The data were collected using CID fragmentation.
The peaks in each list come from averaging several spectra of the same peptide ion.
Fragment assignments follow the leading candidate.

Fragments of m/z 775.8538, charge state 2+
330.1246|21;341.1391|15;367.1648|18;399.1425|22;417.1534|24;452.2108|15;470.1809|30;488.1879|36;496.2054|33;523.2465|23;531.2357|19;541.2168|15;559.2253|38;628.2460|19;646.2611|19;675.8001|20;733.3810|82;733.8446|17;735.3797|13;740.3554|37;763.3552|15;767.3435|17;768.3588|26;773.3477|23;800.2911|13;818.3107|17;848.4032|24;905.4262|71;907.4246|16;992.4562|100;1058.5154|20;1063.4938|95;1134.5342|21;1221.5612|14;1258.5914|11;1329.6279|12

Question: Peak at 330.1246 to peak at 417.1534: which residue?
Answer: The spacing comes out at 87.0288. That corresponds to serine (S), residue mass 87.0320.

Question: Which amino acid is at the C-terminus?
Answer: Lysine [K].

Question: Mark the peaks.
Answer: 452.2108 (y4) | 523.2465 (y5) | 733.3810 (y7) | 848.4032 (y8) | 905.4262 (y9) | 992.4562 (y10) | 1063.4938 (y11) | 1134.5342 (y12) | 1221.5612 (y13) | 675.8001 (y14 2+) | 330.1246 (b3) | 417.1534 (b4) | 488.1879 (b5) | 559.2253 (b6) | 646.2611 (b7) | 818.3107 (b9) | 399.1425 (b4-H2O) | 470.1809 (b5-H2O) | 541.2168 (b6-H2O) | 628.2460 (b7-H2O) | 800.2911 (b9-H2O) | 531.2357 (a6) | 767.3435 (p-NH3 2+)

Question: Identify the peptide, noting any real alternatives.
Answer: AEESAASGDPLAM[Oxidation]ASK (prob. 99%)